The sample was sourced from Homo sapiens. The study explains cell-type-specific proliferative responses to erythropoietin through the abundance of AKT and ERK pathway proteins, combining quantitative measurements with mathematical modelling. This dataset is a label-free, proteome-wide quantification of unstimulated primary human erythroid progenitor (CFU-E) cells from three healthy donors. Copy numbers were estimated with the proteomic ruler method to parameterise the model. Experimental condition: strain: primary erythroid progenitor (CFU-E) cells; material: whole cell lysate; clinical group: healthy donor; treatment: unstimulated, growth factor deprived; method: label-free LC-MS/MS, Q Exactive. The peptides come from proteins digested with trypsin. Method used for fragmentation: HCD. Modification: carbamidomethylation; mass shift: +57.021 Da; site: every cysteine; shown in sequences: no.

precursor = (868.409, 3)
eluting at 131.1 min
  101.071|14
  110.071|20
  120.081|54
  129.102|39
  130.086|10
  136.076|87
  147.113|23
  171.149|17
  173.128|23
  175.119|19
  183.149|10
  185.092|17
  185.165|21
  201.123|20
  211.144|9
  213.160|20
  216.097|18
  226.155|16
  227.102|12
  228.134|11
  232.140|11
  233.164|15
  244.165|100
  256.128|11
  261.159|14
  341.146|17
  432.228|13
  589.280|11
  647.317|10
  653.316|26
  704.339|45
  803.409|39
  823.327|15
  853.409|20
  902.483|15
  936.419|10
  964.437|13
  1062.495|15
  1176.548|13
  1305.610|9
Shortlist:
  SQMESM(ox)LISGYALNCVVGSQGMPK (0.50)
  SQM(ox)ESMLISGYALNCVVGSQGMPK (0.50)
The doubt is over which residue is modified.
Explained peaks for the first candidate:
147.113 y1
244.165 y2
432.228 y4
647.317 y6
704.339 y7
803.409 y8
902.483 y9
1176.548 y11
216.097 b2
823.327 b7
936.419 b8
129.102 y1-H2O
130.086 y1-NH3
226.155 y2-H2O
173.128 int(IS-CO)
201.123 int(IS)
228.134 int(LN)
101.071 Imm-Q
136.076 Imm-Y